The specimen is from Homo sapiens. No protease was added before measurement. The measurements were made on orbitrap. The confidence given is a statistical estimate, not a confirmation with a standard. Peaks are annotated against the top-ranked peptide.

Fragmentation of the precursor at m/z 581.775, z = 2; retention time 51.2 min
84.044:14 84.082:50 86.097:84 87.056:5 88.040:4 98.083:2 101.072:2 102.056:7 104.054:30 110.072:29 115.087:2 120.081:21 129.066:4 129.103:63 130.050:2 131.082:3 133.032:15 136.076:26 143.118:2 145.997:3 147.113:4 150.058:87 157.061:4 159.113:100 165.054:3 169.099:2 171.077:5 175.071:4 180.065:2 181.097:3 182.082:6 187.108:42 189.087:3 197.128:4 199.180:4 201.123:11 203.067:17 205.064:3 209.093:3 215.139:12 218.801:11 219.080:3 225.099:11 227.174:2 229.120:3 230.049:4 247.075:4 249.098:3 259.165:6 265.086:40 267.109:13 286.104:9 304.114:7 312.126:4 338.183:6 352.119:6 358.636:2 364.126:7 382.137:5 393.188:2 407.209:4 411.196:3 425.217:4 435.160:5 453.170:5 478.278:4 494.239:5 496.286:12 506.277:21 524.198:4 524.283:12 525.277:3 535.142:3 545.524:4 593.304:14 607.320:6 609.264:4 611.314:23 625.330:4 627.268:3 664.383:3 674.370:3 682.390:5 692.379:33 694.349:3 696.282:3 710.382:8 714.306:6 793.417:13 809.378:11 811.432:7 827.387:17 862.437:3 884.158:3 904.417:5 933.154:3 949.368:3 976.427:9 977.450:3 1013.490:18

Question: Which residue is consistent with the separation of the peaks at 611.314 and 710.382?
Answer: The difference is 99.068, which corresponds to valine (V), residue mass 99.068.

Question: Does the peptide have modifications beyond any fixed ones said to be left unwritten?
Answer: The answer is no.

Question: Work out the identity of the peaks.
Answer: y_1 (150.06); y_2 (265.09); y_3 (352.12); y_4 (453.17); b_2 (187.11); b_5 (524.28); b_6 (611.31); b_7 (710.38); b_8 (811.43); b_10 (1013.49); y_2-H2O (247.08); y_4-H2O (435.16); b_2-H2O (169.10); b_5-H2O (506.28); b_6-H2O (593.30); b_7-H2O (692.38); b_8-H2O (793.42); a_2 (159.11); a_5 (496.29); a_7 (682.39); internal TS-H2O (171.08); internal SD-CO (175.07); internal TS (189.09); internal IS (201.12); internal SD (203.07); internal SH (225.10); internal TSD-H2O (286.10); internal TSD (304.11); internal ISH (338.18); internal SHSV (411.20); internal ISHS (425.22); immonium L/I (86.10); immonium D (88.04); immonium M (104.05); immonium H (110.07)

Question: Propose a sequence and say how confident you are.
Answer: SVISHSVTSDM - secure

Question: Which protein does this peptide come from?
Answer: ADP-ribosylation factor GTPase-activating protein 3 (ARFGAP3, Q9NP61), residues 314 to 324.

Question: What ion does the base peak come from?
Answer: The annotation at m/z 159.113 is a_2, which stands for the first 2 residues (SV), charge 1+, minus CO.